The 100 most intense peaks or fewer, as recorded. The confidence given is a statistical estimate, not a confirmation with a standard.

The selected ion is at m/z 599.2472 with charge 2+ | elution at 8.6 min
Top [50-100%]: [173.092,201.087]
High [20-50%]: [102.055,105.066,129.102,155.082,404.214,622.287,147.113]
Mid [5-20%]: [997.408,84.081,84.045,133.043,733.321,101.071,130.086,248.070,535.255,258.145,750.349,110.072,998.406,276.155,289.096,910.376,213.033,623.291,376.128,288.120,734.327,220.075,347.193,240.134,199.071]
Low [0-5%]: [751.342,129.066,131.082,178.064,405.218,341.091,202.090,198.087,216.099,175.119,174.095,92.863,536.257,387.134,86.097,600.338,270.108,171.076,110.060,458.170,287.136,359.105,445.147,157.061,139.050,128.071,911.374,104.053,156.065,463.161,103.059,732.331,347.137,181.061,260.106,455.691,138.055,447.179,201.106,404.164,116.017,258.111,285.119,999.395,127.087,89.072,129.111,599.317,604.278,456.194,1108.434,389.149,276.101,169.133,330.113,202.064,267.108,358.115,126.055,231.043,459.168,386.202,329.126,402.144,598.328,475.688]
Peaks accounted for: 147.113 [y1], 276.155 [y2], 347.193 [y3], 404.214 [y4], 535.255 [y5], 622.287 [y6], 750.349 [y7], 910.376 [y8], 455.691 [y8^2], 997.408 [y9], 201.087 [b2], 288.120 [b3], 129.102 [y1-18], 130.086 [y1-17], 258.145 [y2-18], 386.202 [y4-18], 604.278 [y6-18], 732.331 [y7-18], 733.321 [y7-17], 447.179 [y8-17^2], 1108.434 [y10-18], 270.108 [b3-18], 173.092 [a2], 129.066 [int. GA], 198.087 [int. QS-18], 216.099 [int. QS], 220.075 [int. SC(+57.02)-28], 248.070 [int. SC(+57.02)], 258.111 [int. GAE], 260.106 [int. MGA], 276.101 [int. SMG], 289.096 [int. C(+57.02)Q], 329.126 [int. QSM-18], 347.137 [int. QSM], 358.115 [int. SC(+57.02)Q-18], 376.128 [int. SC(+57.02)Q], 389.149 [int. MGAE], 463.161 [int. SC(+57.02)QS], 84.045 [imm E-18], 84.081 [imm K-17], 101.071 [imm Q], 102.055 [imm E], 104.053 [imm M], 133.043 [imm C(cam)], 103.059 [imm E iso1], 174.095 [a2 iso1], 202.090 [b2 iso1], 405.218 [y4 iso1], 456.194 [y8^2 iso1], 536.257 [y5 iso1], 623.291 [y6 iso1], 734.327 [y7-17 iso1], 911.374 [y8 iso1], 998.406 [y9 iso1]
Putative peptide: AESC(+57.02)QSMGAEK
Probability correct: 99%
Modifications: carbamidomethylation on C4; Matched intensity: 77%; Cleavages seen: 9 of 10; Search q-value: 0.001; Protein: Formate dehydrogenase subunit gamma (fdsG, A0A9W6LQZ7); Position in protein: 84-94

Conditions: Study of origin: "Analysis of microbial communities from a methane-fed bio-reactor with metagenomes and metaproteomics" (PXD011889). Microbial communities from a methane-fed bioreactor using selenate as the electron acceptor were studied to link community members to methane oxidation and selenate reduction. Metagenomes from biological replicates served as the protein database for metaproteomic detection of expressed proteins. Sample conditions: organism: bioreactor microbial community (Methylocystis, Pseudoxanthomonas, Meiothermus); treatment: methane with selenate as electron acceptor. Peptides were produced with trypsin as the protease. The spectra come from Q Exactive Plus, and fragmentation was by HCD.